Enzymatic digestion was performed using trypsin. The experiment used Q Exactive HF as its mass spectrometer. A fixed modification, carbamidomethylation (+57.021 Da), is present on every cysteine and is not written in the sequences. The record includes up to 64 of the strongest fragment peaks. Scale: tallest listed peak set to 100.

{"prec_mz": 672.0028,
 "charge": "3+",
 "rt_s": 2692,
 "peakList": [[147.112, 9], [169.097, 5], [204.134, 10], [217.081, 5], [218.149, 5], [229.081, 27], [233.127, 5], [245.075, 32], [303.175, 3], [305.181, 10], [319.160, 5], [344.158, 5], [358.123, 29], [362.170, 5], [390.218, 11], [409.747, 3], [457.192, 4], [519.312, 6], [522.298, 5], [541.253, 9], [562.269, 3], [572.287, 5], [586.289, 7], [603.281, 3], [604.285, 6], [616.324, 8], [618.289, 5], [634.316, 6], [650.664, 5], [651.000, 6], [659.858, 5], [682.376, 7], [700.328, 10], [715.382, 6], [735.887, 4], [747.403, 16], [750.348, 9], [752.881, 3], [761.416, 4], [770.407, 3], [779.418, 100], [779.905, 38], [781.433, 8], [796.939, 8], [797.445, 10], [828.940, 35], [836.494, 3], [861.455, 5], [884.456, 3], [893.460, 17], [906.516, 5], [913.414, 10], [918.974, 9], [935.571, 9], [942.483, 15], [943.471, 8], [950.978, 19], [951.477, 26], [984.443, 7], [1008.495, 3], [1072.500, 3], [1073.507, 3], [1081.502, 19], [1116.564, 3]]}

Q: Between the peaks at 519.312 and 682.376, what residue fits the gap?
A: A difference of 163.064 is observed; it matches tyrosine (Y), residue mass 163.063.

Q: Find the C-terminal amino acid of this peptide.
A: Lysine [K].

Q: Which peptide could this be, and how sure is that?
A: [Acetyl]-ADEVSRPM[Oxidation]KYPYTLSAK
Match confidence: high
Runners-up: nothing close

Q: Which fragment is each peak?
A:
y1	147.112
y2	218.149
y3	305.181
y5	519.312
y6	682.376
y7 2+	390.218
y8	942.483
y12 2+	735.887
y14 2+	828.940
y15 2+	893.460
y16 2+	950.978
y16 3+	634.316
b2	229.081
b3	358.123
b4	457.192
b6	700.328
b9	1072.500
b10 2+	618.289
y7-H2O	761.416
y13-H2O 2+	770.407
y14-CH4SO 2+	796.939
y15-H2O 2+	884.456
y16-CH4SO 2+	918.974
precursor-CH4SO 3+	650.664
int DE-CO	217.081
int DE	245.075
int PYT-H2O	344.158
int PYT	362.170
precursor-CH4SO 3+ isotope	651.000
y14-CH4SO 2+ isotope	797.445
y16 2+ isotope	951.477
b9 isotope	1073.507
Apparently also in the isolation window: KVTHAVVTVPAYFNDAQR [z=3] - y2 303.175, y5 603.281, y6 750.348, b8 836.494, y7 913.414, y8 984.443, y9 1081.502